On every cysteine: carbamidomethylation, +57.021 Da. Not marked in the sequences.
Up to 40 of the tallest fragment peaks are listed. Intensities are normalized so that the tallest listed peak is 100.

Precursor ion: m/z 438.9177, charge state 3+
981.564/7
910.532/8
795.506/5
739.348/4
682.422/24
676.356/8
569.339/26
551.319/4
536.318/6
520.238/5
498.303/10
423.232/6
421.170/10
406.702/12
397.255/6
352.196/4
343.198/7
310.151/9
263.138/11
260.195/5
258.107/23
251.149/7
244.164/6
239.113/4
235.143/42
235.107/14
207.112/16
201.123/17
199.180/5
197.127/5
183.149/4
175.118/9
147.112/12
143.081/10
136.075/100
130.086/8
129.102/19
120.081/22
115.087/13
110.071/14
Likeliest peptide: VYAGEILATHLK
Confidence in the match: confident, 99%
Modified residues: none
Calculated monoisotopic mass: 1313.7343 Da
Precursor error: -2.3 ppm
Explained intensity: 73%
Bonds covered: 9 of 11
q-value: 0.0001
Precursor neutral mass: 1313.731 Da
Stretches of unproven order: V1-Y2, G4-E5
Matched peaks: 147.112: y(1) | 260.195: y(2) | 397.255: y(3) | 498.303: y(4) | 569.339: y(5) | 682.422: y(6) | 795.506: y(7) | 981.564: y(9) | 263.138: b(2) | 520.238: b(5) | 129.102: y(1)-H2O | 130.086: y(1)-NH3 | 235.143: a(2) | 207.112: int YA-CO | 235.107: int YA | 239.113: int TH | 251.149: int HL | 258.107: int AGE | 310.151: int ATH | 352.196: int THL | 421.170: int YAGE | 423.232: int LATH | 110.071: immonium H | 136.075: immonium Y

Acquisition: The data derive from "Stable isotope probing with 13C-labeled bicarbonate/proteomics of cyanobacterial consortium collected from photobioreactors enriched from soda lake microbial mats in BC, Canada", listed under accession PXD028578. The sample: organism: cyanobacterial consortium (Candidatus Phormidium alkaliphilum with heterotrophic bacteria); material: cell pellet; treatment: 13C-bicarbonate (2% 13C); setting: stirred photobioreactor, 16:8 h light:dark. Digestion of the proteins employed trypsin. Spectra were recorded on Q Exactive using HCD fragmentation.